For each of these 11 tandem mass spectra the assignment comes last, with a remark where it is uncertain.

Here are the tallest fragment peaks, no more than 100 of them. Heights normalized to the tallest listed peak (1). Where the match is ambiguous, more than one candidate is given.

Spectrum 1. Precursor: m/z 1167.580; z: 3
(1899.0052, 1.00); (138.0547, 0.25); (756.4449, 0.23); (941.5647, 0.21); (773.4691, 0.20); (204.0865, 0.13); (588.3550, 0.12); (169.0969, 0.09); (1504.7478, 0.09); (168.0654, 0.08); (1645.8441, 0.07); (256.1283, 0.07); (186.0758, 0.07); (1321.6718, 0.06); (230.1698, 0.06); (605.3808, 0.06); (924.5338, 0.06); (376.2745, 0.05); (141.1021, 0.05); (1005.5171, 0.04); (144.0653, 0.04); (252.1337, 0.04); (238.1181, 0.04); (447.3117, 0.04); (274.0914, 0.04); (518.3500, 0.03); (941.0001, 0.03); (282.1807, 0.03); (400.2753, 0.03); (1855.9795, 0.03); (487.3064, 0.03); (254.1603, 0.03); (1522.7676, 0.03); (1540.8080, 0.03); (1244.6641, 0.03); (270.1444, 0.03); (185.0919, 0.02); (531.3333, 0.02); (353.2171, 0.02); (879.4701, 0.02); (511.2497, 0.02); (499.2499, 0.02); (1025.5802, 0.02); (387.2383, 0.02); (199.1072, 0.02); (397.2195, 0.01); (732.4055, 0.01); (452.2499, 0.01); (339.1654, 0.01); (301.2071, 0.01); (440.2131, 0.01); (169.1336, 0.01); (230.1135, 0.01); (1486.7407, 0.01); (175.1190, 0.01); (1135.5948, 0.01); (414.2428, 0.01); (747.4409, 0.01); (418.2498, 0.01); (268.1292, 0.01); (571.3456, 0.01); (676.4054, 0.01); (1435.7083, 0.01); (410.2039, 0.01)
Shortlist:
- (tmt)-TSLGSGFGS(ph)PSVTDPRPLNPSAYSSTTLPAAR, probability 0.80
- (tmt)-TSLGSGFGSPS(ph)VTDPRPLNPSAYSSTTLPAAR, probability 0.05
- something else, probability 0.15
These differ only in where the modification sits.
Species: Homo sapiens
Fragment ions for the first candidate:
175.1190  y1+
230.1698  whole tag
238.1181  internal PSA-H2O
256.1283  internal PSA
282.1807  internal LPA
353.2171  internal LPAA
397.2195  y4-NH3+
414.2428  y4+
418.2498  b2+
452.2499  y9++
531.3333  b3+
588.3550  b4+
732.4055  b6+
879.4701  b7+
941.0001  y18-H2O++
1005.5171  b9-H3PO4+
1321.6718  y13+
1435.7083  y14+
1504.7478  b14-H3PO4+
1645.8441  y16+
1899.0052  y18+

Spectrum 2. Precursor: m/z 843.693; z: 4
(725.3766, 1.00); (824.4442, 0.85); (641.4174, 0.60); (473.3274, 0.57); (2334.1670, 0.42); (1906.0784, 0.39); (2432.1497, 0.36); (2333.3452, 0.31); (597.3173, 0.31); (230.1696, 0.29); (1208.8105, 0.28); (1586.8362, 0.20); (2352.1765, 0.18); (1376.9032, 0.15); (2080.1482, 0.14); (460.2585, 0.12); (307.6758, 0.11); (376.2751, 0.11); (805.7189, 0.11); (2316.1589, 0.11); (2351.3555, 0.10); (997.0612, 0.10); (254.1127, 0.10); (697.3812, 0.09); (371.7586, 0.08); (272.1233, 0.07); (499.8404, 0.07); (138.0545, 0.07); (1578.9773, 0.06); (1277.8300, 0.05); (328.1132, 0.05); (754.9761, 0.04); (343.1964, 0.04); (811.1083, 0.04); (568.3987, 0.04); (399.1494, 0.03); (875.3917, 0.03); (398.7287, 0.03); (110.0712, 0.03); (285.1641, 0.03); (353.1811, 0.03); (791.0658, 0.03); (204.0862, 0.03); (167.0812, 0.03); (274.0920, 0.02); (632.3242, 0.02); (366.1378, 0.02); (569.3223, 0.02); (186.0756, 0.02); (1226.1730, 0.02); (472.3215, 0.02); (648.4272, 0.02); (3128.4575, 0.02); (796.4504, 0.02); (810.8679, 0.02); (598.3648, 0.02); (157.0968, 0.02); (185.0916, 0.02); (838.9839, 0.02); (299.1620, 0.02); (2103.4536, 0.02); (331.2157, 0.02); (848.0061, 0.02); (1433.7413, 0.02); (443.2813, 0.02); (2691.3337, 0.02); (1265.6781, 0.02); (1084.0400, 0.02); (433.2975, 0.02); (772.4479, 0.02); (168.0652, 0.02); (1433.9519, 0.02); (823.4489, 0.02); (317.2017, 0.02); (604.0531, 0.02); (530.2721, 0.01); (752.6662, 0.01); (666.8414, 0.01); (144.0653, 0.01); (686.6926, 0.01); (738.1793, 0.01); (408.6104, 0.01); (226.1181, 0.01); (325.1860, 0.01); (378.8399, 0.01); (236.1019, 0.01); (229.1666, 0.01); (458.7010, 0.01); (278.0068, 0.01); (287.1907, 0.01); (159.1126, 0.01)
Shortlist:
- (tmt)-TEHQVPSSVSSPDDAMVS(ph)PLK(tmt)PAPK(tmt), probability 0.98
Elemental formula: C136[13C]12H243N33[15N]3O48PS
Matched intensity: 66%
Bonds covered: 11 of 24
Species: Homo sapiens
Fragment ions:
110.0712  imm. H
157.0968  internal PS-CO
167.0812  internal PS-H2O
185.0916  internal PS
230.1696  whole tag
254.1127  internal PSS-H2O
272.1233  internal PSS
299.1620  b3++
325.1860  internal QVP
328.1132  internal PDD
331.2157  b1+
376.2751  y1+
399.1494  internal PDDA
460.2585  b2+
473.3274  y2+
499.8404  y5++
568.3987  internal PLK(tmt)
569.3223  a3+
597.3173  b3+
632.3242  b10-H2O++
641.4174  y4+
697.3812  a4+
725.3766  b4+
796.4504  a5+
824.4442  b5+
838.9839  y11++
997.0612  y15-H3PO4++
1208.8105  y7+
1277.8300  y8-H3PO4+
1376.9032  y9-H3PO4+
1578.9773  y11-H3PO4+
1906.0784  y14-H3PO4+
2080.1482  y16-H3PO4+

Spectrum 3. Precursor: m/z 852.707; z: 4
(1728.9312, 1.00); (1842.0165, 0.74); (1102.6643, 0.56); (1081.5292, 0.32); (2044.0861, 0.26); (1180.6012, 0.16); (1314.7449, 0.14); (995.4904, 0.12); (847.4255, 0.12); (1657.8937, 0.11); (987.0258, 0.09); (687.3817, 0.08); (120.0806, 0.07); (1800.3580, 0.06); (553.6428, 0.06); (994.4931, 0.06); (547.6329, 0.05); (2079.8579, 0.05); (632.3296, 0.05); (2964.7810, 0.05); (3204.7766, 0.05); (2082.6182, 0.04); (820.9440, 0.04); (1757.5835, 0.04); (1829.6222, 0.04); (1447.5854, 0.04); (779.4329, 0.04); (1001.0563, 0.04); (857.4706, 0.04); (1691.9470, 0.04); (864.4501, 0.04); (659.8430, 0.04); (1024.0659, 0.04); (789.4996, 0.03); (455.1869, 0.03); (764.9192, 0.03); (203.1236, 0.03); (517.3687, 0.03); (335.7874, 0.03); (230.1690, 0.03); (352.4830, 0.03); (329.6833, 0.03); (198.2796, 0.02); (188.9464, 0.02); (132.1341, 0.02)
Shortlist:
- (tmt)-C(cam)LELK(tmt)PDNQTALMALAVSFTNESLQR, probability 0.90
Elemental formula: C142[13C]8H249N37[15N]2O46S2
Matched intensity: 76%
Bonds covered: 12 of 25
Species: Homo sapiens
Fragment ions:
120.0806  imm. F
230.1690  whole tag
455.1869  internal PDNQ
632.3296  b3+
820.9440  b10-NH3++
847.4255  y7+
987.0258  b13++
994.4931  y8+
1081.5292  y9+
1102.6643  b5+
1180.6012  y10+
1314.7449  b7+
1657.8937  b10+
1728.9312  b11+
1842.0165  b12+
2044.0861  b14+

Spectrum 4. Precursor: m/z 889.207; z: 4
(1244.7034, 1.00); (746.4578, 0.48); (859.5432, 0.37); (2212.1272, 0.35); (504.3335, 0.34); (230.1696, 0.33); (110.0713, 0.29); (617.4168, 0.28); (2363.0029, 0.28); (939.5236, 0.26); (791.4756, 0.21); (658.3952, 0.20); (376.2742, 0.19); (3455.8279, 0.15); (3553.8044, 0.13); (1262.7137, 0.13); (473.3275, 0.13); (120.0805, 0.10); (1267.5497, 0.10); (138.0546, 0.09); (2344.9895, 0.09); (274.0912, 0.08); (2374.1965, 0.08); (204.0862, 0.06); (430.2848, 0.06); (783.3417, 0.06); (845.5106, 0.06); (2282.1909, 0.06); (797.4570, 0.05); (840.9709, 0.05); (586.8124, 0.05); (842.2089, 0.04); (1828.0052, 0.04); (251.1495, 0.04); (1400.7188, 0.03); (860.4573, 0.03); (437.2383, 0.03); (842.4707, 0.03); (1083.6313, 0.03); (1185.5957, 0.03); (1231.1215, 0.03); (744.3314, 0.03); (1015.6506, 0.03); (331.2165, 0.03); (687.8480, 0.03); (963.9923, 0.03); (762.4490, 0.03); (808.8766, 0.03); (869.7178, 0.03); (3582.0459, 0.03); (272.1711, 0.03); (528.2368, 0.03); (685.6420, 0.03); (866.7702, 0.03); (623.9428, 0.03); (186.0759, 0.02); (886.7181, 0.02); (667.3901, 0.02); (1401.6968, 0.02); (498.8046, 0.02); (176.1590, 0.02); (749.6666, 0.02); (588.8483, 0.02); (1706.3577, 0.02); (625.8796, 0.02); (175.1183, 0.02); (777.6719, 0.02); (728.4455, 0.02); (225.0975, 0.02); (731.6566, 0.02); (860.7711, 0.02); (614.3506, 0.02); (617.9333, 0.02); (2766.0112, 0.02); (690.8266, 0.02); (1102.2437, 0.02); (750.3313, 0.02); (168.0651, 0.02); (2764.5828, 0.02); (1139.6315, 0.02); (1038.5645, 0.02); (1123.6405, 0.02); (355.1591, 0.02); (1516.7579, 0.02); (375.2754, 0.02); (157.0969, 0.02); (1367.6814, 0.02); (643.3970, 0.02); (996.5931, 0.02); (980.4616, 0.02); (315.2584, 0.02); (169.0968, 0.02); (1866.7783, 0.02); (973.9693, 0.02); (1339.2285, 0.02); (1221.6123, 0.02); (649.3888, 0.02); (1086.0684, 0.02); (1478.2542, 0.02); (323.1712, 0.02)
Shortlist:
- (tmt)-TVIDK(tmt)C(cam)S(ph)PPLEFLDDSDSHLEIQK(tmt), probability 0.99
Elemental formula: C145[13C]12H253N33[15N]3O52PS
Matched intensity: 58%
Bonds covered: 13 of 23
Species: Homo sapiens
Fragment ions:
110.0713  imm. H
120.0805  imm. F
225.0975  internal SH
230.1696  whole tag
251.1495  internal HL
331.2165  b1+
376.2742  y1+
430.2848  b2+
437.2383  internal PPLE
498.8046  y6++
504.3335  y2+
617.4168  y3+
658.3952  b4+
728.4455  y4-H2O+
746.4578  y4+
840.9709  b11-H3PO4++
859.5432  y5+
996.5931  y6+
1015.6506  b5+
1083.6313  y7+
1086.0684  b15-H3PO4++
1244.7034  b7-H3PO4+
1400.7188  y10+
1828.0052  b12-H3PO4+
2212.1272  y17+
3553.8044  p+

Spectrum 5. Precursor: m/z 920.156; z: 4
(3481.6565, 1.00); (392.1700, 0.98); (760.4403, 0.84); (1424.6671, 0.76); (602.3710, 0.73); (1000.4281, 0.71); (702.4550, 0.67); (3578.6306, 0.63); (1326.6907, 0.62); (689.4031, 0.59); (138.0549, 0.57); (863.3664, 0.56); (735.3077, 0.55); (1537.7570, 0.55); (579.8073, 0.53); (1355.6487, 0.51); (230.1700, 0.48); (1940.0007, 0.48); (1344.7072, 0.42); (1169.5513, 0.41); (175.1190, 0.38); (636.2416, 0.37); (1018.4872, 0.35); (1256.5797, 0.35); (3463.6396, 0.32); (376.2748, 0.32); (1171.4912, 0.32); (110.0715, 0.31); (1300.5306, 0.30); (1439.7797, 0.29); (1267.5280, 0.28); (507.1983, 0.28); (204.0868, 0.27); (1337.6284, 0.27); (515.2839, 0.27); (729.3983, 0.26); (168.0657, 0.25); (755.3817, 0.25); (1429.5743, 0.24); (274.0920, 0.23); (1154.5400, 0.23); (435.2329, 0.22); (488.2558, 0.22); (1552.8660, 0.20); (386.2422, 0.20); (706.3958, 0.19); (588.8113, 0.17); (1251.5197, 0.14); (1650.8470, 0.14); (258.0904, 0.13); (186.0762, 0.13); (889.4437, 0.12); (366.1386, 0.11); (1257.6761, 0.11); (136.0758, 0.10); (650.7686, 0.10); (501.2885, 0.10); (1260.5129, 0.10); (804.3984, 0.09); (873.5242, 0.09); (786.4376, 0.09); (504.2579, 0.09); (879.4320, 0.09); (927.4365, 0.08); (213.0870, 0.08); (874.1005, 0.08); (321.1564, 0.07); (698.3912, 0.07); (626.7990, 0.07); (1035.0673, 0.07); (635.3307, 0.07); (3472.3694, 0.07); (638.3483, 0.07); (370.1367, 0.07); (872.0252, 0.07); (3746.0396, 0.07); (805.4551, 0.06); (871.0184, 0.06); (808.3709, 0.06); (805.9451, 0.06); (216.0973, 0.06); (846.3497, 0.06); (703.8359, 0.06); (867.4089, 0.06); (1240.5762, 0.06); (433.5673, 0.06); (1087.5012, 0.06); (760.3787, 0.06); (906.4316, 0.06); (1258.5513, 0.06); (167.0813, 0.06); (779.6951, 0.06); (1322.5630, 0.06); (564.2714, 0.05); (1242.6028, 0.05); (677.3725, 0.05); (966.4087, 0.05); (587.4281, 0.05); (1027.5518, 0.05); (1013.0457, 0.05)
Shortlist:
- (tmt)-K(tmt)DS(ph)EEEVSLLGS(ph)QDIEEGNHQVEDGC(cam)R, probability 0.95
Elemental formula: C138[13C]8H237N39[15N]2O63P2S
Matched intensity: 47%
Bonds covered: 16 of 26
Species: Homo sapiens
Fragment ions:
110.0715  imm. H
175.1190  y1+
230.1700  whole tag
386.2422  b3-H3PO4++
392.1700  y3+
435.2329  b3++
507.1983  y4+
515.2839  b5-H3PO4++
564.2714  b5++
579.8073  b6-H3PO4++
587.4281  b1+
636.2416  y5+
650.7686  y11++
702.4550  b2+
729.3983  b9-H3PO4++
735.3077  y6+
863.3664  y7+
1000.4281  y8+
1171.4912  y10+
1256.5797  b6+
1257.6761  b7-H3PO4+
1267.5280  y22-NH3++
1300.5306  y11+
1337.6284  b7-H2O+
1344.7072  b8-H3PO4+
1355.6487  b7+
1424.6671  b8-H2O+
1429.5743  y12+
1537.7570  b9-H2O+
1650.8470  b10-H2O+

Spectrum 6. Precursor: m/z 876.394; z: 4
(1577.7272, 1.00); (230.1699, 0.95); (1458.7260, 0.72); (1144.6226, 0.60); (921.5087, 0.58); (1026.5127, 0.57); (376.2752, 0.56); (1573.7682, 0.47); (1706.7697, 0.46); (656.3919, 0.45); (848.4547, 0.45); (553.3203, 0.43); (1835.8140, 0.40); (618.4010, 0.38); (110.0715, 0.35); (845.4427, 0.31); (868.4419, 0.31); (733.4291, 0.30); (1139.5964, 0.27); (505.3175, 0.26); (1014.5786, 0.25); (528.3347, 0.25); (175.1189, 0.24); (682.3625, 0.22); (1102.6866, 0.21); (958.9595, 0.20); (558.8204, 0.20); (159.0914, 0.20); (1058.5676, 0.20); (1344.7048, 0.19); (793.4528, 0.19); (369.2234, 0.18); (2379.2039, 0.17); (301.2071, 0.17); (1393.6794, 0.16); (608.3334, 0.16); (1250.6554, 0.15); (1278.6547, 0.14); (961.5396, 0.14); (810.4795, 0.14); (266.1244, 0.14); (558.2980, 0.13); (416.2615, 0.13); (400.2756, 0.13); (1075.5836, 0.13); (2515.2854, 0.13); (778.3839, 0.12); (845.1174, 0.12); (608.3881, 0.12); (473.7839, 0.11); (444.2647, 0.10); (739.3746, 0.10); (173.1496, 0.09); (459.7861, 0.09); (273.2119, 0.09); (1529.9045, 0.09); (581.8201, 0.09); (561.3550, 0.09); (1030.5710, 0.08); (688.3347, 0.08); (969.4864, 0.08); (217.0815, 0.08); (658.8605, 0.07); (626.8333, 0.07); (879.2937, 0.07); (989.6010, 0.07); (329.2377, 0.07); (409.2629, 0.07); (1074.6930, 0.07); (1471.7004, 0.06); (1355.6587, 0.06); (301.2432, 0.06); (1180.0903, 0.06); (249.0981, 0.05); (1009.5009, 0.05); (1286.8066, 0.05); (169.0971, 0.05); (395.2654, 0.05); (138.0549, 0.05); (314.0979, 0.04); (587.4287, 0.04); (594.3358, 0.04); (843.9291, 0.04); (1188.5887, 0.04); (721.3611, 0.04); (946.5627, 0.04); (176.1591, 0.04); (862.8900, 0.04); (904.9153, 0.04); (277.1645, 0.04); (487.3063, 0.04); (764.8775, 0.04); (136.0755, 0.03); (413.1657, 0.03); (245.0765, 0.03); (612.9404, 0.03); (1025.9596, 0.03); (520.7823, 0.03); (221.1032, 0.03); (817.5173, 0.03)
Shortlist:
- (tmt)-AVQQHQHGYDS(ph)DEEVDSELGTWEHQLR, probability 0.95
Elemental formula: C143[13C]4H218N42[15N]O55P
Matched intensity: 50%
Bonds covered: 19 of 26
Species: Homo sapiens
Fragment ions:
110.0715  imm. H
136.0755  imm. Y
159.0914  imm. W
175.1189  y1+
217.0815  internal SE
230.1699  whole tag
245.0765  internal DE
266.1244  internal QH
273.2119  a1+
277.1645  y4++
301.2071  b1+
400.2756  b2+
416.2615  y3+
520.7823  b7-H2O++
528.3347  b3+
553.3203  y4+
558.2980  b8++
656.3919  b4+
682.3625  y5+
688.3347  b10-H2O++
793.4528  b5+
868.4419  y6+
921.5087  b6+
969.4864  y7+
1026.5127  y8+
1030.5710  a7+
1058.5676  b7+
1139.5964  y9+
1250.6554  a9+
1278.6547  b9+
1355.6587  y11+
1393.6794  b10+
1577.7272  b12-H3PO4+
1706.7697  b13-H3PO4+
1835.8140  b14-H3PO4+

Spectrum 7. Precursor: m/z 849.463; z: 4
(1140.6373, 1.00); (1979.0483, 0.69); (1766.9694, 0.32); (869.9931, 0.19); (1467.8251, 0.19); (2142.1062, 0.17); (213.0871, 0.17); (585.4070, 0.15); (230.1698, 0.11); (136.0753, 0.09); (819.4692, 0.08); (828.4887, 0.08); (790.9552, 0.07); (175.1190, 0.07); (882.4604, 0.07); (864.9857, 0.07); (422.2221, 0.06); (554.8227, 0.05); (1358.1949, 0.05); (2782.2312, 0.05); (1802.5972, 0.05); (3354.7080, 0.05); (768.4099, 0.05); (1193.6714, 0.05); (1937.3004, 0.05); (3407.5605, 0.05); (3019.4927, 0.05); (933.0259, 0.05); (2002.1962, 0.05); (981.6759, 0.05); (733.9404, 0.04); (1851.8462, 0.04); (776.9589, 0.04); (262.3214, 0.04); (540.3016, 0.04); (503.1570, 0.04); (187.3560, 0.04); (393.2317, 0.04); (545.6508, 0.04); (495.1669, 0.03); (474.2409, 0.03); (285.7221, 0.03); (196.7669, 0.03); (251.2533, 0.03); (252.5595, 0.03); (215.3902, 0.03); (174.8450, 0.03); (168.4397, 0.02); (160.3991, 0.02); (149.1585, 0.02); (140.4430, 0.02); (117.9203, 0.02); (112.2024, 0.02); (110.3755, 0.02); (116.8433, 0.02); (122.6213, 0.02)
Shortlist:
- (tmt)-YFLDNLDK(tmt)LGEPDYIPSQQDILLAR, probability 0.99
Elemental formula: C150[13C]8H246N34[15N]2O46
Matched intensity: 68%
Bonds covered: 14 of 24
Species: Homo sapiens
Fragment ions:
136.0753  imm. Y
175.1190  y1+
213.0871  internal PD
230.1698  whole tag
393.2317  b1+
540.3016  b2+
585.4070  y5+
768.4099  b4+
790.9552  b9++
819.4692  b10++
828.4887  y7+
882.4604  b5+
1140.6373  y10+
1467.8251  b8+
1766.9694  b11+
1979.0483  b13+
2142.1062  b14+

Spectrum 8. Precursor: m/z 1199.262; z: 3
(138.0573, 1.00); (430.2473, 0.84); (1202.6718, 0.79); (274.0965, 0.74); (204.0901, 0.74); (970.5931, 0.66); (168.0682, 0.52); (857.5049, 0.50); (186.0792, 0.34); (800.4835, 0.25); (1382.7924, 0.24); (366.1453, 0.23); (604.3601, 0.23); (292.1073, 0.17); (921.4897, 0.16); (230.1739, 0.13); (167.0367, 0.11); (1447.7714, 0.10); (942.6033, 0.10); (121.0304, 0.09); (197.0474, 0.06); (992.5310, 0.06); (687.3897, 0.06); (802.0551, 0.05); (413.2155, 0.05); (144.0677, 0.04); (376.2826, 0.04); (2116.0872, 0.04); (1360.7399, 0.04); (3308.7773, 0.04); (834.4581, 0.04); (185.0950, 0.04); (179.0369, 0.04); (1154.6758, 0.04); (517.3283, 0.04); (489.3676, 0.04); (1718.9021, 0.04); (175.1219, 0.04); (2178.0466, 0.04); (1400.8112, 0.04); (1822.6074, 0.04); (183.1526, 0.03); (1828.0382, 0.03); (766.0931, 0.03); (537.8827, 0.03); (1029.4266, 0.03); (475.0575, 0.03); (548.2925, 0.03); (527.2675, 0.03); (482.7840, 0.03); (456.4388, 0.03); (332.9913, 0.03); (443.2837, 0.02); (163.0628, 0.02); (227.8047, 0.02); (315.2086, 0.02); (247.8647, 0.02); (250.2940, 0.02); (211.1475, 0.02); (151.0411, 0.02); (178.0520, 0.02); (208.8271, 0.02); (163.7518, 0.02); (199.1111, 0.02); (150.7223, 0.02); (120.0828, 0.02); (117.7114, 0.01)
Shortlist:
- (tmt)-VSTSPVGLPSIDPSGSS(ph)PSSSSAPLASFSGIPGTR, probability 0.55
- (tmt)-VSTSPVGLPSIDPS(ph)GSSPSSSSAPLASFSGIPGTR, probability 0.20
- (tmt)-VSTSPVGLPSIDPSGS(ph)SPSSSSAPLASFSGIPGTR, probability 0.15
These differ only in where the modification sits.
Species: Homo sapiens
Fragment ions for the first candidate:
120.0828  imm. F
175.1219  y1+
183.1526  internal LP-CO
185.0950  internal SP
211.1475  internal LP
230.1739  whole tag
413.2155  y4-NH3+
430.2473  y4+
517.3283  b3+
604.3601  b4+
687.3897  y7+
800.4835  b6+
834.4581  y8+
857.5049  b7+
921.4897  y9+
970.5931  b8+
992.5310  y10+
1154.6758  b10+
1202.6718  y12+
1360.7399  y14+
1382.7924  b12+
1447.7714  y15+
1718.9021  y18+

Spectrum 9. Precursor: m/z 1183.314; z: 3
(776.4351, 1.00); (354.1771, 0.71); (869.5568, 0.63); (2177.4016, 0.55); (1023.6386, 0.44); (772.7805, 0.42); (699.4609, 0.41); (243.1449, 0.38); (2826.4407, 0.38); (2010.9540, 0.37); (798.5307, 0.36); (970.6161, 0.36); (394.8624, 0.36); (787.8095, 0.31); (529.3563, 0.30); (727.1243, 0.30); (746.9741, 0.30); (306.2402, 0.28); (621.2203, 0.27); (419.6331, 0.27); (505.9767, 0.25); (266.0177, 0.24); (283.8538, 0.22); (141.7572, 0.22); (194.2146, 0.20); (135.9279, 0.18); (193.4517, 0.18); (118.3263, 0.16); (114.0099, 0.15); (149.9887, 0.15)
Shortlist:
- (tmt)-VTVLGVATAPQQVLSNGVPVSNFTYSPDTK(tmt), probability 0.60
- something else, probability 0.40
Fragment ions:
354.1771  internal PQQ
529.3563  b3+
699.4609  b5+
776.4351  y5+
798.5307  b6+
970.6161  b8+
1023.6386  b9-H2O+

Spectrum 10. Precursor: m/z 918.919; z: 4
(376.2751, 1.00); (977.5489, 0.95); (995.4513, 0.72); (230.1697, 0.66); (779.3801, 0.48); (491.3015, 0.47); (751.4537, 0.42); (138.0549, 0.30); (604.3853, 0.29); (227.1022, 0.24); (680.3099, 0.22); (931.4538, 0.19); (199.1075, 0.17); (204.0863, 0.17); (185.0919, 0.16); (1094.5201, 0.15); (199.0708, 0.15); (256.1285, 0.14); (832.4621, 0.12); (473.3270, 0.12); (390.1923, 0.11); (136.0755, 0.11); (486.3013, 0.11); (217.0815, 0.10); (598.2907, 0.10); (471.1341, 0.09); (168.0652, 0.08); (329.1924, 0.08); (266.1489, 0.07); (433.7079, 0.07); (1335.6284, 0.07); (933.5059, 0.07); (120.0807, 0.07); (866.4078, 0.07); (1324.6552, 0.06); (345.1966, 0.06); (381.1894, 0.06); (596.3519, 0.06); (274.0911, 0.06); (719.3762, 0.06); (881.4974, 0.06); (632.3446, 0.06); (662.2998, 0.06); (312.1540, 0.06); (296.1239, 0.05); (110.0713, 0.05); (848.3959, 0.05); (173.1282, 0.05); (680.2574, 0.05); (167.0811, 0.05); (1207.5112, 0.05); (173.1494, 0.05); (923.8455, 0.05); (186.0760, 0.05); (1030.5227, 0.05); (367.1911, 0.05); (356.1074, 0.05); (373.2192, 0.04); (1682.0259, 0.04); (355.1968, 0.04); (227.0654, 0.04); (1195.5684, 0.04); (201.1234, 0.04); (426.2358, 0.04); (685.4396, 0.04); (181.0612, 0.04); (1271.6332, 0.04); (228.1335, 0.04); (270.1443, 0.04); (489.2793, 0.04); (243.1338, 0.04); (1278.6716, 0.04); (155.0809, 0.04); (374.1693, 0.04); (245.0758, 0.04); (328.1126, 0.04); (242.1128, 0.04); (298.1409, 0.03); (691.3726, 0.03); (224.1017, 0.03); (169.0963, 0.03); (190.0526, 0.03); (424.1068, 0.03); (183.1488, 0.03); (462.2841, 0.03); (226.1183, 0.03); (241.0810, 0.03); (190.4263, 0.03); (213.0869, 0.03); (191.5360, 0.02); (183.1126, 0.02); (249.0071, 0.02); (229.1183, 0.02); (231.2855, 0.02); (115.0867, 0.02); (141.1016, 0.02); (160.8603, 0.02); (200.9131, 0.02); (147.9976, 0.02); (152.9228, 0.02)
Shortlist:
- (tmt)-DSM(ox)TVSEVTASISS(ph)PSEEDASEMPEFLDK(tmt), probability 0.40
- (tmt)-DSM(ox)TVSEVTAS(ph)ISSPSEEDASEMPEFLDK(tmt), probability 0.30
- (tmt)-DSM(ox)TVSEVTASIS(ph)SPSEEDASEMPEFLDK(tmt), probability 0.10
- (tmt)-DSM(ox)TVSEVTASISSPS(ph)EEDASEMPEFLDK(tmt), probability 0.05
These differ only in where the modification sits.
Species: Homo sapiens
Fragment ions for the first candidate:
120.0807  imm. F
167.0811  internal PS-H2O
173.1282  internal TV-CO
183.1126  internal TV-H2O
185.0919  internal PS
199.0708  internal SE-H2O
199.1075  internal PE-CO
201.1234  internal TV
217.0815  internal SE
227.0654  internal ED-H2O
227.1022  internal PE
229.1183  internal EV
230.1697  whole tag
245.0758  internal ED
345.1966  b1+
374.1693  internal PEF
376.2751  y1+
489.2793  y6++
491.3015  y2+
604.3853  y3+
662.2998  b4-H2O+
680.3099  b4+
751.4537  y4+
779.3801  b5+
848.3959  b6-H2O+
866.4078  b6+
931.4538  b7-CH4SO+
977.5489  y6+
995.4513  b7+
1030.5227  b8-CH4SO+
1094.5201  b8+
1195.5684  b9+
1324.6552  y9+
1335.6284  b11-H2O+

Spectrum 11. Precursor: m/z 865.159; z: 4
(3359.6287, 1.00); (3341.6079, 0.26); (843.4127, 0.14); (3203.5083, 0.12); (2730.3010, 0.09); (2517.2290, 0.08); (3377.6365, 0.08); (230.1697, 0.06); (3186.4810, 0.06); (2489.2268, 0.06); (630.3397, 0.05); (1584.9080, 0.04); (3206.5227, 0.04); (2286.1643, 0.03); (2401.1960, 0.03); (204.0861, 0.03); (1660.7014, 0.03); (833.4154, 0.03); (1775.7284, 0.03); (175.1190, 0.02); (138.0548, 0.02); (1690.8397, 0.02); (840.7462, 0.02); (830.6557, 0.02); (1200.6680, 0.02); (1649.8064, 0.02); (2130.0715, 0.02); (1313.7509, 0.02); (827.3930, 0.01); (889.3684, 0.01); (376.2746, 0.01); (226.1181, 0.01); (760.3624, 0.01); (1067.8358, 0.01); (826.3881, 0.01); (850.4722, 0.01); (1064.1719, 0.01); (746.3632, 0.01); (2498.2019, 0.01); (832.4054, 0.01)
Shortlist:
- (tmt)-REDS(ph)MEDRGEEDDSLAIK(tmt)PPQQMSR, probability 0.90
Elemental formula: C132[13C]8H232N39[15N]2O54PS2
Matched intensity: 27%
Bonds covered: 11 of 24
Fragment ions:
175.1190  y1+
230.1697  whole tag
630.3397  b3+
746.3632  y6+
826.3881  y7-NH3+
843.4127  y7+
850.4722  y13++
1200.6680  y8+
1313.7509  y9+
1584.9080  y12+
1660.7014  b12-H3PO4+
1775.7284  b13-H3PO4+
2130.0715  y17+
2286.1643  y18+
2401.1960  y19+
2517.2290  b18-H3PO4+
2730.3010  y22-H3PO4+

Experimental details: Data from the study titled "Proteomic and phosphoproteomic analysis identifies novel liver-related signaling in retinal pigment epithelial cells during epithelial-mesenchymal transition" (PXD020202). The sample originates from Homo sapiens. Peptides were generated by digestion with trypsin. Which instrument? Q Exactive. Fragment peaks have been charge-reduced to 1+ wherever their charge could be determined.